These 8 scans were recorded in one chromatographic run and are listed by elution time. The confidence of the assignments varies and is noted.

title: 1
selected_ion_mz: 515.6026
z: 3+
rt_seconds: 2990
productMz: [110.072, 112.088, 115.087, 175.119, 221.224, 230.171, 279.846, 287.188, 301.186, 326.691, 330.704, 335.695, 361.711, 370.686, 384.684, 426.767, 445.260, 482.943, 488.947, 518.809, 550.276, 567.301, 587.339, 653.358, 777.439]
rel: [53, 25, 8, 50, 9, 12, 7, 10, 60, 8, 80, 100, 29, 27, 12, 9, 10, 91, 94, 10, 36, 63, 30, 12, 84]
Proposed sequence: (tmt)-QSRS(ph)PLPSHAR
Est. probability: 0.99
Other possibilities: none
Organism: Mus musculus
Peak identities: 175.119: y1, 567.301: y5, 777.439: y7, 445.260: b2, 301.186: b3++, 384.684: b4++, 550.276: y5-NH3, 335.695: b4-H3PO4++, 482.943: p-H3PO4+++, 110.072: imm(H), 112.088: imm(R-NH3), 230.171: whole tag

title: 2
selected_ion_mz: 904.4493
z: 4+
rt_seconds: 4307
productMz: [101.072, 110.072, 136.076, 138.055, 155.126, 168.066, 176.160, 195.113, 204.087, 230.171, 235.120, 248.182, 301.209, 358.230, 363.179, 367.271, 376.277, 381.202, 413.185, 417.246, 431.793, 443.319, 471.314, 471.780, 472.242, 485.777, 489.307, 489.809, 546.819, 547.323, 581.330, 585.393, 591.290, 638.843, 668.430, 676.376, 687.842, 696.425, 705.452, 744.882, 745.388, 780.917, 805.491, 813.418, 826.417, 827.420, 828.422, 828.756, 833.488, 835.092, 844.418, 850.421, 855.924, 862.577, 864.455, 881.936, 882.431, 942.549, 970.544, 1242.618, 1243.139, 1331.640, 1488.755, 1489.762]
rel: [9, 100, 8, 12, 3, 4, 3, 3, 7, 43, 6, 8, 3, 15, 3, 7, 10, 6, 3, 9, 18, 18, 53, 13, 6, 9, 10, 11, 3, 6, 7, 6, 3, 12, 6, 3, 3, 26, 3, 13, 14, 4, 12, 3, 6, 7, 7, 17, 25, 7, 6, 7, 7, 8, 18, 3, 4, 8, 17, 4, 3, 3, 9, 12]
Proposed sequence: (tmt)-AGIPQHHPPM(ox)AQNLQYPDDS(ph)DDEK(tmt)K(tmt)
Est. probability: 0.99
Other possibilities: none
Organism: Mus musculus
Peak identities: 376.277: y1, 367.271: y2++, 862.577: y3, 431.793: y3++, 489.307: y4++, 546.819: y5++, 301.209: b1, 358.230: b2, 471.314: b3, 696.425: b5, 833.488: b6, 417.246: b6++, 970.544: b7, 485.777: b7++, 581.330: y6-H3PO4++, 638.843: y7-H3PO4++, 1488.755: y9-H3PO4, 744.882: y9-H3PO4++, 826.417: y10-H3PO4++, 443.319: a3, 668.430: a5, 805.491: a6, 942.549: a7, 195.113: internal PP, 235.120: internal HP, 363.179: internal PQH, 413.185: internal PPM(ox)A, 101.072: imm(Q), 110.072: imm(H), 136.076: imm(Y), 230.171: whole tag, 489.809: y4++ iso1, 745.388: y9-H3PO4++ iso1, 1489.762: y9-H3PO4 iso1

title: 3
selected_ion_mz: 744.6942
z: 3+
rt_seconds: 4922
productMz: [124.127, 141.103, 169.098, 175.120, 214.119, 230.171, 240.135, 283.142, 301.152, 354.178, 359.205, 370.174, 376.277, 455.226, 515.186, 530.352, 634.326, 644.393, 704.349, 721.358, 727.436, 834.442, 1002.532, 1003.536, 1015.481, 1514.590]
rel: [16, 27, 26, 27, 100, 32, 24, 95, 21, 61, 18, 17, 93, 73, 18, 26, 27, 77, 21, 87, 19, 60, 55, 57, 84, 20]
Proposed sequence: (tmt)-TSSESIVSVPASSTSGS(ph)PSR
Est. probability: 0.35
Other possibilities: (tmt)-TSSESIVSVPASS(ph)TSGSPSR (0.15); (tmt)-TSSESIVSVPASSTS(ph)GSPSR (0.15); (tmt)-TSSESIVSVPAS(ph)STSGSPSR (0.10)
The peaks do not settle the modification site.
Peak identities under the best match: 175.120: y1, 359.205: y3, 634.326: b4, 721.358: b5, 834.442: b6, 1015.481: y11-H3PO4, 1002.532: b8-H2O, 230.171: whole tag, 1003.536: b8-H2O iso1

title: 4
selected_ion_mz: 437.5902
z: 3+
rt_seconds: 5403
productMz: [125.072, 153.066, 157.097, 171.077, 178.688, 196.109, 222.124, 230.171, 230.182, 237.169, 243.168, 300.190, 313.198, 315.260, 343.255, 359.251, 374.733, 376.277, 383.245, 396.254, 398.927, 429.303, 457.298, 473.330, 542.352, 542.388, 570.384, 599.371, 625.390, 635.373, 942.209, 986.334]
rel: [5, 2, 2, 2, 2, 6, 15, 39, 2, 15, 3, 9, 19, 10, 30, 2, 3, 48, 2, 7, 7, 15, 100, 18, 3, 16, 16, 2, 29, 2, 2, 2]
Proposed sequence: (tmt)-LNLTS(ph)PK(tmt)
Est. probability: 0.70
Other possibilities: (tmt)-LNLT(ph)SPK(tmt) (0.25)
The peaks do not settle the modification site.
Organism: Mus musculus
Peak identities under the best match: 376.277: y1, 473.330: y2, 237.169: y2++, 343.255: b1, 457.298: b2, 570.384: b3, 359.251: y1-NH3, 542.352: y3-H3PO4, 315.260: a1, 429.303: a2, 542.388: a3, 230.171: whole tag

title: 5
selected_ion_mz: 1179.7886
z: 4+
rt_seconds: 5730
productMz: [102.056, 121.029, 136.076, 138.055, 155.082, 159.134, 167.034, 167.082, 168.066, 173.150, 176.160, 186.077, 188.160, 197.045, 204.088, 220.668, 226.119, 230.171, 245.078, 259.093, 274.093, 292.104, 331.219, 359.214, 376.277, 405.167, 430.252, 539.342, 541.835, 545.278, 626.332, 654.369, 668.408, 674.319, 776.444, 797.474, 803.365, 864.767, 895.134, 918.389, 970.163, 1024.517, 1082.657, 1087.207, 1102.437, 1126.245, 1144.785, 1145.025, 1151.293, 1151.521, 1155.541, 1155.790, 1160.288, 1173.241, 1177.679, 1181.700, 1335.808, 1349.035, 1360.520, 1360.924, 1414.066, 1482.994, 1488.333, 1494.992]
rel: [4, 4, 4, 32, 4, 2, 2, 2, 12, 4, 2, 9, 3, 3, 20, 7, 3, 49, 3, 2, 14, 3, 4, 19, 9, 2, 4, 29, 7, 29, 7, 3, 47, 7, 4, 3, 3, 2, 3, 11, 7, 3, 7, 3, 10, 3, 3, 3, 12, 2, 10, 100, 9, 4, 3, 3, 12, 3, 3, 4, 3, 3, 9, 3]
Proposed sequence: (tmt)-EADEEDS(ph)DEETSYPERSEQEEELESEPGVAK(tmt)DYK(tmt)
Est. probability: 0.55
Other possibilities: (tmt)-EADEEDSDEETS(ph)YPERSEQEEELESEPGVAK(tmt)DYK(tmt) (0.10); (tmt)-EADEEDSDEETSY(ph)PERSEQEEELESEPGVAK(tmt)DYK(tmt) (0.10); (tmt)-EADEEDSDEETSYPERS(ph)EQEEELESEPGVAK(tmt)DYK(tmt) (0.05)
The peaks do not settle the modification site.
Organism: Mus musculus
Peak identities under the best match: 376.277: y1, 539.342: y2, 654.369: y3, 1082.657: y5, 541.835: y5++, 1335.808: y8, 668.408: y8++, 776.444: y10++, 359.214: b1, 430.252: b2, 545.278: b3, 674.319: b4, 803.365: b5, 918.389: b6, 1102.437: b8-H3PO4, 1360.520: b10-H3PO4, 331.219: a1, 797.474: internal PGVAK(tmt)D, 102.056: imm(E), 136.076: imm(Y), 230.171: whole tag

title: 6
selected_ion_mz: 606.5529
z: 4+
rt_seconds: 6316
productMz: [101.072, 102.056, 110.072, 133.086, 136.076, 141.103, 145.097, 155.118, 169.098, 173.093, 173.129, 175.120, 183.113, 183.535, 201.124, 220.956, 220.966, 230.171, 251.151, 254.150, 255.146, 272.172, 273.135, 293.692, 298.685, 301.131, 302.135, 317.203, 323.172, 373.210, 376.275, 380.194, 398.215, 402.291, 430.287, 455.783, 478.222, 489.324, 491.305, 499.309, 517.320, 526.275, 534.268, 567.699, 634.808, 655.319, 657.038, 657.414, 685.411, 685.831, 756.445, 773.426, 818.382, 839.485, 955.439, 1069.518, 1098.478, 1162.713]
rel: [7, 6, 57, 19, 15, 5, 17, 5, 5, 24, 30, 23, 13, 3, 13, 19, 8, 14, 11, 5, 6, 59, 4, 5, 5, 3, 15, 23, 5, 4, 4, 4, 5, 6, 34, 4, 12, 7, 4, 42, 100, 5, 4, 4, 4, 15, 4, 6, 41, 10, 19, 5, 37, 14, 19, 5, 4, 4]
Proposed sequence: (tmt)-SLSPAATVTAELHYEQGS(ph)PR
Est. probability: 0.99
Other possibilities: none
Organism: Mus musculus
Peak identities: 175.120: y1, 272.172: y2, 317.203: b1, 430.287: b2, 517.320: b3, 685.411: b5, 756.445: b6, 255.146: y2-NH3, 398.215: y4-H3PO4, 526.275: y5-H3PO4, 655.319: y6-H3PO4, 818.382: y7-H3PO4, 955.439: y8-H3PO4, 478.222: y8-H3PO4++, 634.808: y11-H3PO4++, 499.309: b3-H2O, 839.485: b7-H2O, 402.291: a2, 489.324: a3, 657.414: a5, 141.103: internal PA-CO, 145.097: internal AT-CO, 169.098: internal PA, 173.093: internal AT, 173.129: internal LS-CO, 183.113: internal LS-H2O, 201.124: internal LS, 251.151: internal LH, 273.135: internal HY-CO, 301.131: internal HY, 302.135: internal TAE, 373.210: internal ATVT, 380.194: internal ELH, 101.072: imm(Q), 102.056: imm(E), 110.072: imm(H), 136.076: imm(Y), 230.171: whole tag

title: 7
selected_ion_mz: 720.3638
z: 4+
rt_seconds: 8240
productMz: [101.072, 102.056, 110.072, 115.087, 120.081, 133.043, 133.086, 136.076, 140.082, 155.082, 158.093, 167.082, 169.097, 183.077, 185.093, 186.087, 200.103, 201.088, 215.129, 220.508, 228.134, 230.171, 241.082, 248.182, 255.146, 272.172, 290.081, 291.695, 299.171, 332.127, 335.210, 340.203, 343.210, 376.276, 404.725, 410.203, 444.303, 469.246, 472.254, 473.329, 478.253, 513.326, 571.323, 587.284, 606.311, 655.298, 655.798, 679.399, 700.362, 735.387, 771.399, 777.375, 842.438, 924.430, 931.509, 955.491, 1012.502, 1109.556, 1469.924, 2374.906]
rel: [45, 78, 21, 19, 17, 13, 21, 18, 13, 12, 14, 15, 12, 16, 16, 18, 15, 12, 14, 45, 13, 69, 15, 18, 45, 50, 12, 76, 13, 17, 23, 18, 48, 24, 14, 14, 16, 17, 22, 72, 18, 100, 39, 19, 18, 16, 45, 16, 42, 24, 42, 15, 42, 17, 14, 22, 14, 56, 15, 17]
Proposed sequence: (tmt)-TLS(ph)PSEEAQGLLGLPSM(ox)AAEVEAPR
Est. probability: 0.98
Other possibilities: none
Organism: Mus musculus
Peak identities: 272.172: y2, 343.210: y3, 472.254: y4, 571.323: y5, 700.362: y6, 771.399: y7, 842.438: y8, 587.284: y11++, 444.303: b2, 924.430: b6, 158.093: y1-NH3, 255.146: y2-NH3, 1012.502: y10-CH4SO, 1109.556: y11-CH4SO, 513.326: b3-H3PO4, 777.375: b5-H2O, 955.491: b7-H3PO4, 299.171: internal QGL, 332.127: internal PSM(ox), 101.072: imm(Q), 102.056: imm(E), 230.171: whole tag

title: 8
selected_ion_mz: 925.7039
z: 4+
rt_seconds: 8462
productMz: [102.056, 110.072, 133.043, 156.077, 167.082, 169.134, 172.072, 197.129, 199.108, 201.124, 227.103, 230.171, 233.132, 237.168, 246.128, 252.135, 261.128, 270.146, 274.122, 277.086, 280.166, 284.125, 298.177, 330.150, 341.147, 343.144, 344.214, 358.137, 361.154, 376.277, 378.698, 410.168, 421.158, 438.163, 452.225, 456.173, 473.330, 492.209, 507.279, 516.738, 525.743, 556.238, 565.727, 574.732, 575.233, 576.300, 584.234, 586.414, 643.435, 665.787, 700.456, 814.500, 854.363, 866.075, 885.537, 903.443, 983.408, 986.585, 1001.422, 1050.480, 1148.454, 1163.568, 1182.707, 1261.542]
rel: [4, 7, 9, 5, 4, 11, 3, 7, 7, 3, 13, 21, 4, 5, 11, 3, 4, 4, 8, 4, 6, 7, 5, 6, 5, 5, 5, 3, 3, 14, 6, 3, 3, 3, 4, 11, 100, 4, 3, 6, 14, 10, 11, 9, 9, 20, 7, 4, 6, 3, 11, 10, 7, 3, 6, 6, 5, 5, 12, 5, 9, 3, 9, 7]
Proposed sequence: (tmt)-NYS(ph)PTEM(ox)IC(cam)ISSLLPEGGDGAPVTANGGLPK(tmt)
Est. probability: 0.90
Other possibilities: none
Organism: Mus musculus
Peak identities: 376.277: y1, 473.330: y2, 237.168: y2++, 586.414: y3, 643.435: y4, 700.456: y5, 814.500: y6, 885.537: y7, 986.585: y8, 1182.707: y10, 344.214: b1, 507.279: b2, 1001.422: b6, 1148.454: b7, 1261.542: b8, 576.300: b3-H3PO4, 854.363: b5-H2O, 903.443: b6-H3PO4, 983.408: b6-H2O, 1050.480: b7-H3PO4, 1163.568: b8-H3PO4, 169.134: internal PV-CO, 172.072: internal NG, 197.129: internal PV, 199.108: internal PT, 201.124: internal IS, 227.103: internal PE, 233.132: internal M(ox)I-CO, 246.128: internal IC(cam)-CO, 261.128: internal M(ox)I, 274.122: internal IC(cam), 277.086: internal EM(ox), 280.166: internal PVT-H2O, 284.125: internal PEG, 298.177: internal PVT, 341.147: internal PEGG, 343.144: internal C(cam)IS-H2O, 361.154: internal C(cam)IS, 421.158: internal M(ox)IC(cam), 456.173: internal PEGGD, 102.056: imm(E), 133.043: imm(C(cam)), 230.171: whole tag

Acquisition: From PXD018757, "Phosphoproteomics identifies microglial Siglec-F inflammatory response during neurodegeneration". Species of origin: Mus musculus. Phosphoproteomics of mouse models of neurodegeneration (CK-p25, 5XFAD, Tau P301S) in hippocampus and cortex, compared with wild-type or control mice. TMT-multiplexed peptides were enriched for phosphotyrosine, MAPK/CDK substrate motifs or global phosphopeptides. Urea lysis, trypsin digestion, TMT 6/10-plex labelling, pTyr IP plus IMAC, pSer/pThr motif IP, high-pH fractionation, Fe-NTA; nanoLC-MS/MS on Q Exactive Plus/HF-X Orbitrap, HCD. The sample: method: TMT labelled, phosphopeptide enrichment, LC-MS/MS. Protease: trypsin. Acquired with HCD fragmentation.